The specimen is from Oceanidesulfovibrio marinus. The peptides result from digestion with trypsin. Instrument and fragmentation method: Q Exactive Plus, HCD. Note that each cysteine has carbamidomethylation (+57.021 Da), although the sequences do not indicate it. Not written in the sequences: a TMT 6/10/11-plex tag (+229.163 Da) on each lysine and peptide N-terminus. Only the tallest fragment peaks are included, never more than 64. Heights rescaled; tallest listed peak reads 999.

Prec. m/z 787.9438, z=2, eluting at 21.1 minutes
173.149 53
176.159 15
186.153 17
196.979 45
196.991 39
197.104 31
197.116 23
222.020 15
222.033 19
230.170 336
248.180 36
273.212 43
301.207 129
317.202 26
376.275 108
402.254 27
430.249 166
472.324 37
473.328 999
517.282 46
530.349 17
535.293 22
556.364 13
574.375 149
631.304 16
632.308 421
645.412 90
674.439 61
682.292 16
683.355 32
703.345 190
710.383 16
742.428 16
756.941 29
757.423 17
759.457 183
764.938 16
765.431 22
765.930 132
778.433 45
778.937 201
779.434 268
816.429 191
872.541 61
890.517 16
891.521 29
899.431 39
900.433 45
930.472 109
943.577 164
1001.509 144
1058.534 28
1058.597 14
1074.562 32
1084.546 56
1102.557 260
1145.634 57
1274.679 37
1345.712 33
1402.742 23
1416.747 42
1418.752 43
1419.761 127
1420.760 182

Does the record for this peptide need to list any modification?
No, none to report.

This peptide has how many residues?
11 residues long.

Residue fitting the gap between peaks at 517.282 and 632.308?
A difference of 115.026 is observed; it matches aspartate (D), residue mass 115.027.

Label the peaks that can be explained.
| m/z | ion |
|---|---|
| 473.328 | y2 |
| 632.308 | b4 |
| 230.170 | tag ion |
| 779.434 | p-NH3++ |
| 1102.557 | b9 |
| 778.937 | p-H2O++ |
| 816.429 | b6 |
| 703.345 | b5 |
| 759.457 | y5 |
| 430.249 | b2 |
| 943.577 | y7 |
| 574.375 | y3 |
| 1001.509 | b8 |
| 301.207 | b1 |
| 930.472 | b7 |
| 376.275 | y1 |
| 645.412 | y4 |
| 872.541 | y6 |
| 1145.634 | y9 |
| 1084.546 | b9-H2O |
| 517.282 | b3 |
| 273.212 | a1 |
| 1274.679 | y10 |
| 1074.562 | a9 |
| 402.254 | a2 |
| 742.428 | y5-NH3 |
| 1058.597 | y8 |
| 556.364 | y3-H2O |

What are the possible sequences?
AESDAINATPK, 99%